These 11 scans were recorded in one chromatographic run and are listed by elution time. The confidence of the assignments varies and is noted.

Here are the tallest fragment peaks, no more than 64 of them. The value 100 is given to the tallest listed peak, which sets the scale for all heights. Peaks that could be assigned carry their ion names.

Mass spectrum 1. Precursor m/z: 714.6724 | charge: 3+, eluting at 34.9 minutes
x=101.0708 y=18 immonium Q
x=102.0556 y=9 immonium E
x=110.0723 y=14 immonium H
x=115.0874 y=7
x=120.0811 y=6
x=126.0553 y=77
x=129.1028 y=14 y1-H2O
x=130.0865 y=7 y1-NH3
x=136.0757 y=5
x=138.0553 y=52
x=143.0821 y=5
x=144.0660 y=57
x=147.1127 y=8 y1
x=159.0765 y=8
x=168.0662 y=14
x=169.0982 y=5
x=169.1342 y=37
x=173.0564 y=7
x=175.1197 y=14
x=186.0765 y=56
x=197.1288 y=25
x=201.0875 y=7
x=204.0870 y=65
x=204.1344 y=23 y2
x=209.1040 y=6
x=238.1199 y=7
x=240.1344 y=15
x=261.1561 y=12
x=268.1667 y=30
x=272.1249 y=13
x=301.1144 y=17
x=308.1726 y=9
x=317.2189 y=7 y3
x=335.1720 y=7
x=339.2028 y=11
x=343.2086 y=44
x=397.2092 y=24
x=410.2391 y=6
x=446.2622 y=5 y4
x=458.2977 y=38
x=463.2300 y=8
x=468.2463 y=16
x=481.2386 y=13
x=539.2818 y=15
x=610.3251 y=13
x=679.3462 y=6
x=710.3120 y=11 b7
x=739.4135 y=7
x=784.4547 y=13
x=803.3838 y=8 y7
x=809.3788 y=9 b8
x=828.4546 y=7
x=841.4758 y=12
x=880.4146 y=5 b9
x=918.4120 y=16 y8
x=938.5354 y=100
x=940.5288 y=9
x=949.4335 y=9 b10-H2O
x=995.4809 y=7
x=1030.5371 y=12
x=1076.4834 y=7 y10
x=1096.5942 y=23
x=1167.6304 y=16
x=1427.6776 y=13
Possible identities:
  GSEEVAHVASVSAN(+0.98)NDQEIGK, favoured
  GSEEVAHVASVSANN(+0.98)DQEIGK, outside chance

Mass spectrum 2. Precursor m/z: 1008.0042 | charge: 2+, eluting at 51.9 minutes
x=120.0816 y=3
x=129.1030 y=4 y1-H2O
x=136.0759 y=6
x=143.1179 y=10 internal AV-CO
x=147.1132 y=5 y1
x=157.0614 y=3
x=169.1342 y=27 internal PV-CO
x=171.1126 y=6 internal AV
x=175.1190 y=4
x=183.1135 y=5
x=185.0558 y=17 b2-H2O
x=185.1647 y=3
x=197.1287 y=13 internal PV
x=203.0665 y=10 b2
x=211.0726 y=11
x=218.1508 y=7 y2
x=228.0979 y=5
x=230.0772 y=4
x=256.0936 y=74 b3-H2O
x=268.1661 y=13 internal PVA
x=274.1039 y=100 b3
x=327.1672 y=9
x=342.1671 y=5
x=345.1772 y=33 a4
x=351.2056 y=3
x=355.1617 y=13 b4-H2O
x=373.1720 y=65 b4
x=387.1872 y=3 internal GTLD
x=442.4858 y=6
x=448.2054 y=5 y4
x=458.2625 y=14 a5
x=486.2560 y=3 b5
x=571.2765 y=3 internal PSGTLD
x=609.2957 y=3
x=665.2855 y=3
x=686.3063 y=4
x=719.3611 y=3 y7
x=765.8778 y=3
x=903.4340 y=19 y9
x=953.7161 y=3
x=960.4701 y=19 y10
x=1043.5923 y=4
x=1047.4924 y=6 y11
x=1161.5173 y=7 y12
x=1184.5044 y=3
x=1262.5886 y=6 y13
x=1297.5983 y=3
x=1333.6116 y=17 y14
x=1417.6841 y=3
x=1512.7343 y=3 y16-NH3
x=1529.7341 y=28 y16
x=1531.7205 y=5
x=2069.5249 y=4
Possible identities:
  N(+0.98)SAVIPVATNSGPSGTLDDAK, secure
Error: +4.2 ppm
Cleavages seen: 14 of 20
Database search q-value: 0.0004
Order not fixed by the main ion series: N1-S2, P6-V7, P13-S14, G15-L17

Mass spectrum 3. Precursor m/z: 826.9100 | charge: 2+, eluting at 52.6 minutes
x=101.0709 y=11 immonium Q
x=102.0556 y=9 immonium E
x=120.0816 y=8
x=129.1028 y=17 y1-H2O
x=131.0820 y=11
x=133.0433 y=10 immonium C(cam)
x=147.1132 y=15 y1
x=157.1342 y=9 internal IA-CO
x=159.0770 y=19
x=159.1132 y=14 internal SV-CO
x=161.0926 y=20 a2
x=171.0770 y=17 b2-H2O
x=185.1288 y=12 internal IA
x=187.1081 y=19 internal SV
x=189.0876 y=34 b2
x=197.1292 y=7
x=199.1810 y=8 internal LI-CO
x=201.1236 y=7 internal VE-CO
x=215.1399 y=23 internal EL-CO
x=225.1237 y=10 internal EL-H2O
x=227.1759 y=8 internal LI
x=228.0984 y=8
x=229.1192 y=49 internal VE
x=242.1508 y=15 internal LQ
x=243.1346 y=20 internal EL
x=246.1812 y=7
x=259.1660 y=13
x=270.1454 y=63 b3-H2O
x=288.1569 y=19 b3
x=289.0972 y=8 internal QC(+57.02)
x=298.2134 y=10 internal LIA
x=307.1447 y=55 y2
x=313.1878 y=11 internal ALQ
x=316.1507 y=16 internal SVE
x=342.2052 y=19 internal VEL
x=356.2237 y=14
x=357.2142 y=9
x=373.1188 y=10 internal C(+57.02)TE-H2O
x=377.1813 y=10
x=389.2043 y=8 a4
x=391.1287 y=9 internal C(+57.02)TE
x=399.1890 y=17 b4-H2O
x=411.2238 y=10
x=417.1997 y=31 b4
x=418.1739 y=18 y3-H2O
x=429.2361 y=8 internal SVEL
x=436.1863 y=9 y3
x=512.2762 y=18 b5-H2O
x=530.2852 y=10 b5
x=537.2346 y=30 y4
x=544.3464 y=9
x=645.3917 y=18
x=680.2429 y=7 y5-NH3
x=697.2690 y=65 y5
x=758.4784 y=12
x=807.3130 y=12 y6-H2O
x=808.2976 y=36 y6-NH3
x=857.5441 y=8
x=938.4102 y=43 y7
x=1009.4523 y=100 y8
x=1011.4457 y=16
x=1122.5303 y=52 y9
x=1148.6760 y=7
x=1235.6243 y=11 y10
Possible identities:
  TSVELIALQC(+57.02)TEC(+57.02)K via the M+1 peak, secure
Cleavages seen: 11 of 13
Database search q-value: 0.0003
Order not fixed by the main ion series: T1-S2, L8-Q9

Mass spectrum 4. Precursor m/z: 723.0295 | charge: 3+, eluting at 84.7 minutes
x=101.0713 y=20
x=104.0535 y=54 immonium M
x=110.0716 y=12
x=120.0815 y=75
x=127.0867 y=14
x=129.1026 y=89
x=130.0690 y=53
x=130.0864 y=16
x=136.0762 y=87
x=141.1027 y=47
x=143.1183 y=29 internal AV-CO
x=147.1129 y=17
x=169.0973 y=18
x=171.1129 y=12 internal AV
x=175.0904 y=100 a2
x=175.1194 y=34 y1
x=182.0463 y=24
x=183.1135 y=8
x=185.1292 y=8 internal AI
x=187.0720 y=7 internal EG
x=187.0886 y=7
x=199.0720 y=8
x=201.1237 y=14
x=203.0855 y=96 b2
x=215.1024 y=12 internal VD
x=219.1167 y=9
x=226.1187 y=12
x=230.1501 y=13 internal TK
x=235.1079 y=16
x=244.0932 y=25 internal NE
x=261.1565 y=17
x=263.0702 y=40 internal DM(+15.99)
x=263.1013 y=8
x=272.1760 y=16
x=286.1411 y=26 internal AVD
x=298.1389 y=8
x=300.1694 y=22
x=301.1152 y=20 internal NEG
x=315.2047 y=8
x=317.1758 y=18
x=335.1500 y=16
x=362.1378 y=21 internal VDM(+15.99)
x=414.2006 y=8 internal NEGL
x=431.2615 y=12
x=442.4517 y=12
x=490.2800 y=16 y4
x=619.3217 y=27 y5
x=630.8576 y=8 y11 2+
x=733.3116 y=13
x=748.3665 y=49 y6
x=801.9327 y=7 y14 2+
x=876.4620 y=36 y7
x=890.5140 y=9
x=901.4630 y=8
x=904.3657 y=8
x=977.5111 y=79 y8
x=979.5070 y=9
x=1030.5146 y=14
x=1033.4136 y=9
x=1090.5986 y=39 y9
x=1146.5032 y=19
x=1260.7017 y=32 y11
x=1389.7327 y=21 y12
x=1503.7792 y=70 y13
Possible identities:
  MAVDM(+15.99)VNEGLITKEEAIMR via the M+1 peak, secure
Cleavages seen: 12 of 18
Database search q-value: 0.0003
Order not fixed by the main ion series: M1-A2, V3-M5, G9-L10, A16-M18

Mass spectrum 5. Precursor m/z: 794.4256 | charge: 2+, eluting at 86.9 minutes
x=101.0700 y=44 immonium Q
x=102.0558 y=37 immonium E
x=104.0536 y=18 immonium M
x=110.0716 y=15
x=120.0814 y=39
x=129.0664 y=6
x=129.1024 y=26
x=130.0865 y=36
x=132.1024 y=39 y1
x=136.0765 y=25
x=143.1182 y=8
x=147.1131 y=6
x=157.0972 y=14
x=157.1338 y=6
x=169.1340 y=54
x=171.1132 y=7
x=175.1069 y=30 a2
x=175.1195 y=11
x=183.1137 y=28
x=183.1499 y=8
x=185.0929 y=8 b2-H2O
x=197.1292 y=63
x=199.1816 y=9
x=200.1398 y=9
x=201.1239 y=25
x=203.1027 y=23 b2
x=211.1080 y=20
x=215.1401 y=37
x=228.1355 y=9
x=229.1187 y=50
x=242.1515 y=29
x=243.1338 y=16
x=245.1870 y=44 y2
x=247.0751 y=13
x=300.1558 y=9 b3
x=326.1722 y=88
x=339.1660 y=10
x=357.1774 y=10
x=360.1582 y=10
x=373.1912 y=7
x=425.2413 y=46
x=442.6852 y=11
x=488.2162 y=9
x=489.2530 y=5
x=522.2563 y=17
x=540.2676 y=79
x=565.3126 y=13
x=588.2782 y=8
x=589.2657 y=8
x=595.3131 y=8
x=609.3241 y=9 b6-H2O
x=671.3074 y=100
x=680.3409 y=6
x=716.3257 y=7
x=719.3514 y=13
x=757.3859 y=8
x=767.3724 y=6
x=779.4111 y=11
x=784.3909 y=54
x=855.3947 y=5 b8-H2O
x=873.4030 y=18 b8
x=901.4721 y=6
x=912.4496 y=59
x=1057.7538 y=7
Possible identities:
  TTPVEVDMLQVELI via the M+1 peak, favoured

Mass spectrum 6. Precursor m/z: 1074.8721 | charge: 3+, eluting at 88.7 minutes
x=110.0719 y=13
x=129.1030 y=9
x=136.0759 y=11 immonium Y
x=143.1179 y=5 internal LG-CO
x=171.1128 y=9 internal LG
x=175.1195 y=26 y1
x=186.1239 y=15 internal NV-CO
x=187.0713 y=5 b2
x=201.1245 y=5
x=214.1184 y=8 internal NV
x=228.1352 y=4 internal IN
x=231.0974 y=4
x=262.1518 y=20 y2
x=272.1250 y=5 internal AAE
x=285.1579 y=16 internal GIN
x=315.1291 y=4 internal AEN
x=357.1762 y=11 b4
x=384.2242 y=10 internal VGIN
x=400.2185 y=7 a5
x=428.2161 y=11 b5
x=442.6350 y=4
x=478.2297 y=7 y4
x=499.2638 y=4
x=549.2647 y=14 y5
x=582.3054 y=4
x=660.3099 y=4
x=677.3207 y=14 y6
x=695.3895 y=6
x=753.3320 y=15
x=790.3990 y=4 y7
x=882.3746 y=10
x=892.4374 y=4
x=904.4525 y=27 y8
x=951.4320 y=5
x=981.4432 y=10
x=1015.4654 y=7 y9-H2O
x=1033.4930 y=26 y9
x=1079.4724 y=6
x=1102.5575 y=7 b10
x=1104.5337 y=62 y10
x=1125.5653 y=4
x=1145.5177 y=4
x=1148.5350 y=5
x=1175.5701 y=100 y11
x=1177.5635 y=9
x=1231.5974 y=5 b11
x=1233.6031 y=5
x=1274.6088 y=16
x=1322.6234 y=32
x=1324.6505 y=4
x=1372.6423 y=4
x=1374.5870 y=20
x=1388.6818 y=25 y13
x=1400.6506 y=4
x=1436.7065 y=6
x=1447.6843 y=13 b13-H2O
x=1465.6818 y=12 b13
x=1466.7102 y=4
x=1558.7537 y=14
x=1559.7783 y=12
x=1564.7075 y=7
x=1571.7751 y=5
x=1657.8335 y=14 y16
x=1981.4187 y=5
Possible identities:
  ADLGAYQNRLEM(+15.99)SVVGINVAAENLQASESR via the M+1 peak, secure
Cleavages seen: 18 of 29
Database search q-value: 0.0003
Order not fixed by the main ion series: A1-D2, L3-G4, Y6-L10, M12-S13, V15-I17, N18-V19, S27-E28

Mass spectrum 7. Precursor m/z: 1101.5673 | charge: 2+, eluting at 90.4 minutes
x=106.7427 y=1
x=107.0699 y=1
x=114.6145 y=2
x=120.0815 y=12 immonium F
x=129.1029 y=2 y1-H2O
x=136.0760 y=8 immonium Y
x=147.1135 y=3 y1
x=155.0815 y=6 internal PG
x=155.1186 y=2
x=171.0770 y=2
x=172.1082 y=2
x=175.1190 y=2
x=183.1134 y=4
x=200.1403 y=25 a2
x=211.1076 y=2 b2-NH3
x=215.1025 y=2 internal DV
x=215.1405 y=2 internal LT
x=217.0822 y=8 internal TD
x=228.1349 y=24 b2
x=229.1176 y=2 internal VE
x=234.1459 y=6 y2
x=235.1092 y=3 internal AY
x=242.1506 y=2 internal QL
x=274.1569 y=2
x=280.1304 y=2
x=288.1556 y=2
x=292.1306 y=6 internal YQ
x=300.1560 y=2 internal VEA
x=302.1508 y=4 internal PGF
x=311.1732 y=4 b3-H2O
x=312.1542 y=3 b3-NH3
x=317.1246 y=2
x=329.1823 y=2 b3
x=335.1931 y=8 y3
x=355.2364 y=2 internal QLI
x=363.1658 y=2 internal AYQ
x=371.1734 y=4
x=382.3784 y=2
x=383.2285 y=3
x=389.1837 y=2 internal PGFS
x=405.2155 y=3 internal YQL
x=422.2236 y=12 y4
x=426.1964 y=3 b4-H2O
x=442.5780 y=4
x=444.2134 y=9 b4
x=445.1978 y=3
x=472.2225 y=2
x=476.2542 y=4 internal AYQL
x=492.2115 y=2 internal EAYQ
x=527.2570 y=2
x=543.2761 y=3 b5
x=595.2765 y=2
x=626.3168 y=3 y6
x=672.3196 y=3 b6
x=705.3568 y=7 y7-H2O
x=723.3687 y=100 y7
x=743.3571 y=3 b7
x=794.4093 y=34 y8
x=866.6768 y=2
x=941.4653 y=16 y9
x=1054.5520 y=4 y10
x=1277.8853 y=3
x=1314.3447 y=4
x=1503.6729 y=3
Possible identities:
  NLTDVEAYQLIFAPGFSTSK via the M+1 peak, secure
Cleavages seen: 15 of 19
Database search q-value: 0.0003
Order not fixed by the main ion series: N1-L2, Y8-L10, G15-F16

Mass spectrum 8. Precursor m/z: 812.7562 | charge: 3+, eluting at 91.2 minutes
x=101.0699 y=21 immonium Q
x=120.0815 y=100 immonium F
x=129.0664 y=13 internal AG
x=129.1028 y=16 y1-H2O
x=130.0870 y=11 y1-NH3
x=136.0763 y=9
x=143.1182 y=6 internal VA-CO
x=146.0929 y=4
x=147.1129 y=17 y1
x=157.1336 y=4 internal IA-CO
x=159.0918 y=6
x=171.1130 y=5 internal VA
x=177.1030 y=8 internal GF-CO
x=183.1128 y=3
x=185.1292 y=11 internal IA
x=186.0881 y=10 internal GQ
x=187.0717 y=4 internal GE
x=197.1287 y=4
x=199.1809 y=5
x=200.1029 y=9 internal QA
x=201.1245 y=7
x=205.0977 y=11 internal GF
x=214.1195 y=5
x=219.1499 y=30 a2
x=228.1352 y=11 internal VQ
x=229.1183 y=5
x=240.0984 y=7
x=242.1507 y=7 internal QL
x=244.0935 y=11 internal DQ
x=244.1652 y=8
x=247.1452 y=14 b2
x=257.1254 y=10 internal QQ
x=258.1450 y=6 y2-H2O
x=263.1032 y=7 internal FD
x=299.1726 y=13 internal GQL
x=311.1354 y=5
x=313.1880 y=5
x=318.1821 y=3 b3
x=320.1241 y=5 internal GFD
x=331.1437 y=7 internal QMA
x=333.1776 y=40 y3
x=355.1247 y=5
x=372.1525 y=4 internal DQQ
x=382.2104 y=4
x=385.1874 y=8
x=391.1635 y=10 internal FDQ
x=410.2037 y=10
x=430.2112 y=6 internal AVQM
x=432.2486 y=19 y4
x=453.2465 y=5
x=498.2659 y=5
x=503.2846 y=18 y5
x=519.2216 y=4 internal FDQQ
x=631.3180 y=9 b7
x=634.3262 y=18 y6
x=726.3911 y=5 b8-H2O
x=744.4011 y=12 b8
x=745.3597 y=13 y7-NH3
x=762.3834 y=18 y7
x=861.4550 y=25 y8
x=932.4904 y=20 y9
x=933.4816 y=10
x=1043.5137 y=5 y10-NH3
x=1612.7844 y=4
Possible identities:
  FVAGAGQLIAGFDQQAVQMAVGEK via the M+1 peak, secure
Cleavages seen: 12 of 23
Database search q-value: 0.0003
Order not fixed by the main ion series: F1-V2, G4-Q7, I9-Q15, G22-E23

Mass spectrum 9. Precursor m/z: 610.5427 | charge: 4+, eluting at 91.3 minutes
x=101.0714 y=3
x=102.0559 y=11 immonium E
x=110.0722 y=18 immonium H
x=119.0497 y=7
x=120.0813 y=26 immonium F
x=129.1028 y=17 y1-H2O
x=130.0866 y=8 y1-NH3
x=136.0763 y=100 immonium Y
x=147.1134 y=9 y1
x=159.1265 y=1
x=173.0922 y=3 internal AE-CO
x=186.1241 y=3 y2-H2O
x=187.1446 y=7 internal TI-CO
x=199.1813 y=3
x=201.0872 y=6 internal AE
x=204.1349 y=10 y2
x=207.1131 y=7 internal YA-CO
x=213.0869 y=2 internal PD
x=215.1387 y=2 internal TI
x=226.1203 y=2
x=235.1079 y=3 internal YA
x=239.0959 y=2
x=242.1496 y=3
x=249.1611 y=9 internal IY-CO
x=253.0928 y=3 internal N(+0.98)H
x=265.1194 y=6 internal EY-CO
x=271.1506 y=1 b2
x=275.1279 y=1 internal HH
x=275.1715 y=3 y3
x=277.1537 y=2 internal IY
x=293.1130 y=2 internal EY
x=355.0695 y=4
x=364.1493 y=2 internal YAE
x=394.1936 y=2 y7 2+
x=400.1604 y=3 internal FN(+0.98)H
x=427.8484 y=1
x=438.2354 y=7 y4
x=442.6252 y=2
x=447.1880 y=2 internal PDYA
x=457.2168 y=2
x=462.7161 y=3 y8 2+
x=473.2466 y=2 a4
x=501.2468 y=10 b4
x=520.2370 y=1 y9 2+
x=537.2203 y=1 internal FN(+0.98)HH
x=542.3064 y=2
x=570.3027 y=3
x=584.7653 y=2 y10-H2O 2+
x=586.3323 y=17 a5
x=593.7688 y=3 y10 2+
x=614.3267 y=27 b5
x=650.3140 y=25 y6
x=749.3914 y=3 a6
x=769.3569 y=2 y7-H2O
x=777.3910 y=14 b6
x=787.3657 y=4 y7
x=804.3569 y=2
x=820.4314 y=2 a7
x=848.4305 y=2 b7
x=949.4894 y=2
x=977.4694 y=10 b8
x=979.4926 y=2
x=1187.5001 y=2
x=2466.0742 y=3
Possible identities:
  NRETIYAEYIFN(+0.98)HHPDYAGK, probable
Error: +5.1 ppm
Cleavages seen: 15 of 19
Order not fixed by the main ion series: N1-R2, E3-T4, Y9-I10, P15-D16

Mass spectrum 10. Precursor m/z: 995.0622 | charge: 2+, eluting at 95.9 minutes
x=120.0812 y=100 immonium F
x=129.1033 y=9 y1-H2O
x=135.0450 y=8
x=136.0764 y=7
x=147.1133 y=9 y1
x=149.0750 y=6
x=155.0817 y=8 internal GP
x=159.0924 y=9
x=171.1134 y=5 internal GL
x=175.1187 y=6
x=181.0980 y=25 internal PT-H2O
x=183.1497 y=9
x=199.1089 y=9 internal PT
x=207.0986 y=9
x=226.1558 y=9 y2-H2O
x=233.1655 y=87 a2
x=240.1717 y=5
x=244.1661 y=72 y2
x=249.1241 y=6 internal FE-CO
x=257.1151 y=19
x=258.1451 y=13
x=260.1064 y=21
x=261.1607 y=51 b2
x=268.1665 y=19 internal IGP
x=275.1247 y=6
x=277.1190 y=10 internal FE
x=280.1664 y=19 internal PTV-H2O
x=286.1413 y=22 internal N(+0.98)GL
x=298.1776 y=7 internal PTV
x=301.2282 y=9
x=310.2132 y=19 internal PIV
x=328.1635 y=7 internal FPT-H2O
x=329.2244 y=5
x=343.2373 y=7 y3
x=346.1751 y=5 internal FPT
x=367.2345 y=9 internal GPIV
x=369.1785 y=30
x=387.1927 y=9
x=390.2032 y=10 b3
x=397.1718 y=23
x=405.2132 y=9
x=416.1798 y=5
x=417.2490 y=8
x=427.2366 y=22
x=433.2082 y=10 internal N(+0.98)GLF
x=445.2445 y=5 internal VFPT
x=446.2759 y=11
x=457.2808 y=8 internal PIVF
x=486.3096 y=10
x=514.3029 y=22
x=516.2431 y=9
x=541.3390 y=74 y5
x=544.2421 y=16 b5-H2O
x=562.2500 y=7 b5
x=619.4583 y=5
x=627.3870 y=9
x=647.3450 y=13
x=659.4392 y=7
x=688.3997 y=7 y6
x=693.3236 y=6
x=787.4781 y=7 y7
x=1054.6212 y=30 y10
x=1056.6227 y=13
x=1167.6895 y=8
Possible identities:
  LFEN(+0.98)GLFIGPIVFPTVPK, probable
Error: +3.8 ppm
Cleavages seen: 10 of 17
Order not fixed by the main ion series: L1-F2, N4-G5, L6-I8, G9-I11, P14-T15

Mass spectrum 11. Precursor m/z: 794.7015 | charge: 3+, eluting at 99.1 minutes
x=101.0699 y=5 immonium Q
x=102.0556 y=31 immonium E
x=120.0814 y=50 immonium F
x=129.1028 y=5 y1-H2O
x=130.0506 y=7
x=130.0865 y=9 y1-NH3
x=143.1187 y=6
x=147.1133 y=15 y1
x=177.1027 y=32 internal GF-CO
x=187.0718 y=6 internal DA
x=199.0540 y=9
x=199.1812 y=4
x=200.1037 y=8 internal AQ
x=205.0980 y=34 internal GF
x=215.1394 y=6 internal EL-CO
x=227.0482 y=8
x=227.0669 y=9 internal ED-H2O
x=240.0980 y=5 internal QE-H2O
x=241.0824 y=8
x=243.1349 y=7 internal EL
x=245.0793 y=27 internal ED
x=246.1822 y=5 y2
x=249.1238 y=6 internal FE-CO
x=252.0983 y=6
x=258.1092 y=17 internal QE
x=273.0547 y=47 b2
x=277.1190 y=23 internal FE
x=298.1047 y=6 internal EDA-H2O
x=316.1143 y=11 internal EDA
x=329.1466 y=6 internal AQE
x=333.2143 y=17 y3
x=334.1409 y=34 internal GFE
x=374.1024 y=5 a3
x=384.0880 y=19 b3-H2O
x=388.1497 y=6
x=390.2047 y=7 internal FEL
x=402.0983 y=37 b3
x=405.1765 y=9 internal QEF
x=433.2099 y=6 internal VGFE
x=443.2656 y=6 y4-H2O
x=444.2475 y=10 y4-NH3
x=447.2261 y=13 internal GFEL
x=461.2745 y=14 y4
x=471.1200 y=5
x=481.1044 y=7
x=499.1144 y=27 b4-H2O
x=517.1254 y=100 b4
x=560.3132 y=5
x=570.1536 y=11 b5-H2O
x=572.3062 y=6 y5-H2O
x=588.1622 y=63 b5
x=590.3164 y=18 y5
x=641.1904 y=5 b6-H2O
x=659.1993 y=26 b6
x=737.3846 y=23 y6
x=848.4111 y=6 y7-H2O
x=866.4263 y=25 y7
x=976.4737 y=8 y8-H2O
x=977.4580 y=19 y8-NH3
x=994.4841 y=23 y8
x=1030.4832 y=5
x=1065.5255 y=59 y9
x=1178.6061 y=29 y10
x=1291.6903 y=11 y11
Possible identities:
  C(+39.99)EEDAAVGFELLAQEFEQSVK, favoured

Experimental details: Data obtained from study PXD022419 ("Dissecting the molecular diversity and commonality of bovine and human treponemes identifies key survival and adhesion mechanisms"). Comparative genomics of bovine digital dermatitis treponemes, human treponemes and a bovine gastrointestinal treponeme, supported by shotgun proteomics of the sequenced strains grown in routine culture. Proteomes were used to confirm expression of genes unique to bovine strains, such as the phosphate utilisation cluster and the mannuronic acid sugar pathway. Digest: trypsin. Acquisition was done on Q Exactive.